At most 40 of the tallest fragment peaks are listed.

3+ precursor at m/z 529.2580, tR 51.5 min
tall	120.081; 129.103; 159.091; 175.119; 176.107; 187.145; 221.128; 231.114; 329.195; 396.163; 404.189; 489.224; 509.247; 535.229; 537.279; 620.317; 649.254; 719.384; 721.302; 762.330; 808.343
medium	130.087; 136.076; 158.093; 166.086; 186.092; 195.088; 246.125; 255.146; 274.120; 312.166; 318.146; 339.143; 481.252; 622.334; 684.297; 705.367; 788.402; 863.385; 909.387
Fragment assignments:
  175.119 y1
  329.195 y3
  489.224 y4
  649.254 y5
  863.385 y7
  339.143 b3
  396.163 b4
  509.247 b5
  622.334 b6
  158.093 y1-NH3
  255.146 y2-NH3
  312.166 y3-NH3
  246.125 b5-H2O++
  705.367 b7-H2O
  481.252 a5
Candidates, best first:
1. SNHGLLTTIC[+57.0215]C[+57.0215]GPR - 0.99
Modifications: carbamidomethylation on C10 and carbamidomethylation on C11; Formula: C64H108N22O21S2; Theoretical neutral mass: 1584.7501 Da; Error: +1.3 ppm; Share of listed intensity explained: 37%; From protein: Glycerol kinase (glpK, B4F166); Position in protein: 292-305; Neutral mass: 1584.752 Da; Order taken from the database: S1-H3, T8-I9, G12-P13

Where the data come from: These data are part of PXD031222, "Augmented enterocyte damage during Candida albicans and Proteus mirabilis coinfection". The study covers Candida albicans and Proteus mirabilis HI4320. Sample details: strain: HI4320; medium: KBM cell culture medium; treatment: none (unconditioned medium); time: 5 h. Proteolysis was carried out with trypsin. MS used: Q Exactive HF.